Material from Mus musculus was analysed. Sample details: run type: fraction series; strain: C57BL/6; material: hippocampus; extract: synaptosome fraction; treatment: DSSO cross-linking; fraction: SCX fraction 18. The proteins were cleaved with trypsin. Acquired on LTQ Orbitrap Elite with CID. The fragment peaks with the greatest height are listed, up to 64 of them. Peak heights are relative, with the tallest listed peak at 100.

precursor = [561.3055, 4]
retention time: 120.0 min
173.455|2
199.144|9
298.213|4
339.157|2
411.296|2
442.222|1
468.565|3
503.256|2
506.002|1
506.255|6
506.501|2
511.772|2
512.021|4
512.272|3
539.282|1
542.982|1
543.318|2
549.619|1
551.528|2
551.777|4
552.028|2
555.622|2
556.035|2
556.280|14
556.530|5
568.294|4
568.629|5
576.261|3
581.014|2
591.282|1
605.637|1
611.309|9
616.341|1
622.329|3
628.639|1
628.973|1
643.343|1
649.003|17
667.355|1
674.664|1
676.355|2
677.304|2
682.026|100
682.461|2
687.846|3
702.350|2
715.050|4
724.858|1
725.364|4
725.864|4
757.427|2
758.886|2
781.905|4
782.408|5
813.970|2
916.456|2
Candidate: VVVIESVLC(cam)PSHFRETLTR
Certainty: 99%
Error: -0.5 ppm
Bond coverage: 9 of 18
Protein's organism: Mus musculus
Observed mass: 2241.193 Da
Stretches of unproven order: P10-R19
Annotated peaks: {"y10 2+": 622.329, "y11 2+": 702.350, "y11 3+": 468.565, "y12 2+": 758.886, "y12 3+": 506.255, "y13 3+": 539.282, "y14 3+": 568.294, "y15 2+": 916.456, "y15 3+": 611.309, "y16 3+": 649.003, "y17 3+": 682.026, "y17 4+": 511.772, "y18 3+": 715.050, "b2": 199.144, "b3": 298.213, "b4": 411.296, "y6-H2O": 757.427, "y17 4+ isotope": 512.021, "y17 4+ 2nd isotope": 512.272, "y14 3+ isotope": 568.629}